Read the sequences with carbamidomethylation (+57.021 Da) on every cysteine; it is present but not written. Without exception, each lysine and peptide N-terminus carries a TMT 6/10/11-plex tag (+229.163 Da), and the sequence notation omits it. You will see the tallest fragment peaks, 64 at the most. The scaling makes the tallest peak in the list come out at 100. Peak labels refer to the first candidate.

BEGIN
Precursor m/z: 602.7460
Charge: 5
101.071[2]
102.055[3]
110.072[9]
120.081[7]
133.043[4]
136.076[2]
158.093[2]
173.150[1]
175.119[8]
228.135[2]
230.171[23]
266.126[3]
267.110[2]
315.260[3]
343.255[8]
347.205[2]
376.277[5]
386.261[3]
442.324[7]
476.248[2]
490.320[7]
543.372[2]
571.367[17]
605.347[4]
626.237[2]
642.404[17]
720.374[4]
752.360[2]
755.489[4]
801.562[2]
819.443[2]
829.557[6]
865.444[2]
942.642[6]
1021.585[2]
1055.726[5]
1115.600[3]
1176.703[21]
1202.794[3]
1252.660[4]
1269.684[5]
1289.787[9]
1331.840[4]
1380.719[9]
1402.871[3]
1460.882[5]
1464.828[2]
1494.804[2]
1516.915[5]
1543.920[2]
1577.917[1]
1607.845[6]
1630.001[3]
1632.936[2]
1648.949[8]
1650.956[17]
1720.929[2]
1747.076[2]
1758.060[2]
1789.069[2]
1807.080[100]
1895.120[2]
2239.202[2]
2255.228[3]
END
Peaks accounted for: 376.28 is y1 +K, 490.32 is y2 +N, 605.35 is y3 +D, 720.37 is y4 +D, 819.44 is y5 +V, 1176.70 is y6 +K, 1289.79 is y7 +I, 1402.87 is y8 +L, 1516.92 is y9 +N, 1630.00 is y10 +I, 1758.06 is y11 +Q, 1895.12 is y12 +H, 2255.23 is y15 +CAE, 343.26 is b1 +L, 442.32 is b2 +V, 571.37 is b3 +E, 642.40 is b4 +A, 755.49 is b5 +L, 1115.60 is b8 +CAE, 1252.66 is b9 +H, 1380.72 is b10 +Q, 1607.85 is b12 +IN, 1720.93 is b13 +L, 315.26 is a1, 543.37 is a3, 101.07 is Q immonium, 102.06 is E immonium, 110.07 is H immonium, 133.04 is C(cam) immonium, 230.17 is whole tag
Possible sequences:
* LVEALCAEHQINLIKVDDNK, very high, 99%
Modifications: only the fixed ones
Monoisotopic mass: 3008.6937 Da
Precursor error: -0.0 ppm
Explained intensity: 47%
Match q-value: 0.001
Taxon: Homo sapiens
Measured neutral mass: 3008.694 Da
Order not shown by the fragments: C6-E8

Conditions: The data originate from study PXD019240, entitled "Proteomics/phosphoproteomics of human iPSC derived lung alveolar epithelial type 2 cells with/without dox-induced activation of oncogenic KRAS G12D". The sample was sourced from Homo sapiens. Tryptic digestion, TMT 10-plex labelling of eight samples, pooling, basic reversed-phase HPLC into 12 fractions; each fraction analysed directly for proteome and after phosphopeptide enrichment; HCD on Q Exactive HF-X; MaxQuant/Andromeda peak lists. Recorded for this sample: strain: iPSC line with NKX2-1 GFP and SFTPC tdTomato reporters; material: iPSC-derived alveolar epithelial type 2 cells; genotype: doxycycline-inducible KRAS G12D in AAVS1; extract: whole proteome; tmt mix: doxycycline vs vehicle. The peptides result from digestion with trypsin. The spectra were recorded on Q Exactive HF-X. Peaks come from MaxQuant's processed lists, in which most multiply charged fragments are given as 1+.